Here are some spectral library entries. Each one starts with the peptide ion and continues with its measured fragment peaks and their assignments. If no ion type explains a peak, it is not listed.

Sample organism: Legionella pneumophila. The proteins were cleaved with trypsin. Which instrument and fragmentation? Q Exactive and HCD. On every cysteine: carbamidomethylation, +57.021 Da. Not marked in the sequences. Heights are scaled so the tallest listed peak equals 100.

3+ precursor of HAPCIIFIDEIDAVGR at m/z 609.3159
102.055	15	immonium E
110.072	18	immonium H
120.081	100	immonium F
175.119	31	y(1)
209.103	11	b(2)
232.140	20	y(2)
286.139	17	int. DAV
346.681	11	b(6)++
371.175	20	int. PCI
376.186	11	int. FID
402.246	51	y(4)
466.187	20	b(4)
484.258	10	int. PCII
517.273	53	y(5)
579.271	47	b(5)
630.357	34	y(6)
692.355	59	b(6)
759.399	28	y(7)
839.424	41	b(7)
874.427	70	y(8)
987.510	25	y(9)
1134.580	25	y(10)
Match probability: 99%